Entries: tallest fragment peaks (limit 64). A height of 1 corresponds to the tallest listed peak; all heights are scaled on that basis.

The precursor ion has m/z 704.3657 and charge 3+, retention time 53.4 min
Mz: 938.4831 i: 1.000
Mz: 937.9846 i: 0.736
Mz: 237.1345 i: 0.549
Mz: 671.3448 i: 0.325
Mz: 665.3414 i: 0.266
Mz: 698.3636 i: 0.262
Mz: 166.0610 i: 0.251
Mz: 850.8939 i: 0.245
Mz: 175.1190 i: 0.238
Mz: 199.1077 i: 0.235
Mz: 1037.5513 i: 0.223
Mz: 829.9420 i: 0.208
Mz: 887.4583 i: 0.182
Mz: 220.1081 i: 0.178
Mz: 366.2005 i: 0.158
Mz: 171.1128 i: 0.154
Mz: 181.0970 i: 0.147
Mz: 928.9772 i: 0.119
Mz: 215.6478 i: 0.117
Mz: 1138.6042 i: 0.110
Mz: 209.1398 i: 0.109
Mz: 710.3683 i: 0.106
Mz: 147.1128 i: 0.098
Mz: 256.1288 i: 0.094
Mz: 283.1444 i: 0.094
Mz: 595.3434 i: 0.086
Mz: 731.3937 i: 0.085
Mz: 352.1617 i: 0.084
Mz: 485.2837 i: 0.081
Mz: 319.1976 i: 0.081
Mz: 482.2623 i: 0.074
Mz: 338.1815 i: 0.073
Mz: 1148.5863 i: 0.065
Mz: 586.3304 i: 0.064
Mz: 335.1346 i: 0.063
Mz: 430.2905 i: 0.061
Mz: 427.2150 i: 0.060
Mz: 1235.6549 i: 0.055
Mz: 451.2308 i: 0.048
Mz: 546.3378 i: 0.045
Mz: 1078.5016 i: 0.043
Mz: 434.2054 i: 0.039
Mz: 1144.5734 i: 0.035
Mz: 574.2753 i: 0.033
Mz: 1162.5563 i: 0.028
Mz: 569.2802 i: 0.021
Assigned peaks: 175.12 (y1), 209.14 (a2), 215.65 (y3++), 237.13 (b2), 338.18 (b3), 366.20 (y5++), 430.29 (y3), 671.34 (y16+++), 698.36 (precursor-H2O+++), 731.39 (y5), 829.94 (y13++), 887.46 (y14++), 928.98 (y15-H2O++), 937.98 (y15++), 938.48 (y15++ M+1)
Possible identities:
  VHTDKEESLLLDWDRVR (0.90)
Mods: none
Formula: C92H147N27O30
Theoretical neutral mass: 2110.0807 Da
Mass error: -2.6 ppm
Backbone bonds with an ion: 7 of 16
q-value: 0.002
Protein: DNA topoisomerase 3-beta-1 (Top3b, Q9Z321)
Protein positions: 247-263
Neutral mass: 2110.075 Da

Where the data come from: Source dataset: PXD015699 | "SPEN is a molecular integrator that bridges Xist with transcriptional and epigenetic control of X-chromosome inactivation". Source organism: Mus musculus. Experimental condition: material: nuclear extract; extract: GFP-trap immunoprecipitate. Digestion: trypsin. Fragmentation was carried out by HCD, with Q Exactive HF-X as the instrument.